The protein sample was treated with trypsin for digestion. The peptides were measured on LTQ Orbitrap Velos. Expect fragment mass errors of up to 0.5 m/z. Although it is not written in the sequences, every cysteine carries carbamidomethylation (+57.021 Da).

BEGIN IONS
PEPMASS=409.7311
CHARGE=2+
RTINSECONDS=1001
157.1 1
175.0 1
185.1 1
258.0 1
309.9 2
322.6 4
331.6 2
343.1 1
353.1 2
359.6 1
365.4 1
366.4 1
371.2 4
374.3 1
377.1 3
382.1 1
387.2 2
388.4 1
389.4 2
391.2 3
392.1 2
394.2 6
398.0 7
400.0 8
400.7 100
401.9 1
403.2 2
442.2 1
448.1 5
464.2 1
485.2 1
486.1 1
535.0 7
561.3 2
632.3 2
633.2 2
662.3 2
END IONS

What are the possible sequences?
VGTIAMAR
Certainty: 0.98
Also possible: none

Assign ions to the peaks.
  331.6 y_6^2
  371.2 b_4
  377.1 y_3
  400.7 prec-18^2
  448.1 y_4
  561.3 y_5

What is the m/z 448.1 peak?
Identity of m/z 448.1: y_4 - the last 4 residues (AMAR), charge 1+.

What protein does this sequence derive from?
Peptidyl-prolyl cis-trans isomerase (BC353_03300, A0A085Q619), residues 80 to 87.